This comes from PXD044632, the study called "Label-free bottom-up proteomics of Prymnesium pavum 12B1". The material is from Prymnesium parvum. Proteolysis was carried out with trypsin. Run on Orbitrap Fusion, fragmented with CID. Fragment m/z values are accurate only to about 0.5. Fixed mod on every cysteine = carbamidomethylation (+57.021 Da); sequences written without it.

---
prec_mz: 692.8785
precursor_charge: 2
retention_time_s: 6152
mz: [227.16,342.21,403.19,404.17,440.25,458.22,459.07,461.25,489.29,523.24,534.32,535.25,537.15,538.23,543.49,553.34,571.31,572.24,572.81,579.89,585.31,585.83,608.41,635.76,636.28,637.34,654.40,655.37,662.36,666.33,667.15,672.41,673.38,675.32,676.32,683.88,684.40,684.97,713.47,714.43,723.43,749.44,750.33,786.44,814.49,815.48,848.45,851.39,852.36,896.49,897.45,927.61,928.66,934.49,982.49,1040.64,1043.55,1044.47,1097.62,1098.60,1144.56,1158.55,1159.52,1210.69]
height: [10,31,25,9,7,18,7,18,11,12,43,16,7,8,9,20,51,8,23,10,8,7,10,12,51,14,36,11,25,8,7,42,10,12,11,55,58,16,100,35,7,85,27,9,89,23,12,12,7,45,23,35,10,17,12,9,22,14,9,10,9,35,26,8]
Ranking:
  ASGELLTPAAWIR 0.99
Mods: none
Calculated monoisotopic mass: 1383.7510 Da
Precursor mass error: -6.2 ppm
Source protein: Glutamate--cysteine ligase (AB1Y20_020018, A0AB34JW61)
Protein's organism: Prymnesium parvum
Precursor neutral mass: 1383.742 Da
Order not shown by the fragments: A1-G3, P8-W11
Peaks accounted for:
440.25 → b5-18
458.22 → b5
459.07 → b5 iso1
553.34 → b6-18
571.31 → b6
572.24 → b6 iso1
585.31 → y10^2
654.40 → b7-18
655.37 → b7-18 iso1
672.41 → b7
673.38 → b7 iso1
683.88 → p-18^2
713.47 → y6
714.43 → y6 iso1
814.49 → y7
815.48 → y7 iso1
927.61 → y8
928.66 → y8 iso1
1040.64 → y9
1097.62 → b11
1210.69 → b12